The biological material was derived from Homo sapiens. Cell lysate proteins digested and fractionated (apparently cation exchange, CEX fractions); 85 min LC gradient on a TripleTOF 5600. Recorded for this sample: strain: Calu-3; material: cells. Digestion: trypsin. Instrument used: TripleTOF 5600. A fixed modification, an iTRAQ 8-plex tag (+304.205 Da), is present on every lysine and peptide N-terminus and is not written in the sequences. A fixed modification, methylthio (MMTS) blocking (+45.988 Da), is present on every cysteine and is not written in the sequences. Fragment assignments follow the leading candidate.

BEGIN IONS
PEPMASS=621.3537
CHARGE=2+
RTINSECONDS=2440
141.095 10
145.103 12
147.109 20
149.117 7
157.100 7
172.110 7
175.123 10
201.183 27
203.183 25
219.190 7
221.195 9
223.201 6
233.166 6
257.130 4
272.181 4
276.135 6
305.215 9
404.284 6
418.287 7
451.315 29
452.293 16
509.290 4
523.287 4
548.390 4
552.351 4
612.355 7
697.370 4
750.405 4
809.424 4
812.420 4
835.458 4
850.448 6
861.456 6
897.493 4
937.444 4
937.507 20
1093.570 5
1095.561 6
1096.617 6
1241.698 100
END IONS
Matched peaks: y7+ 850.448, b2+ 523.287, b4+ 750.405, b5+ 897.493, parent-H2O++ 612.355, parent+ 1241.698, whole tag 305.215
Peptide candidates:
- SMVQFIGR - fairly high
Calculated monoisotopic mass: 1240.6905 Da | Precursor mass error: +1.9 ppm | Share of listed intensity explained: 31% | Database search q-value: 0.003 | Protein match: Mitochondrial carrier homolog 2 (MTCH2, Q9Y6C9) | Position in protein: 148-155 | Protein's organism: Homo sapiens | Residues whose order the peaks leave open: V3-Q4, I6-R8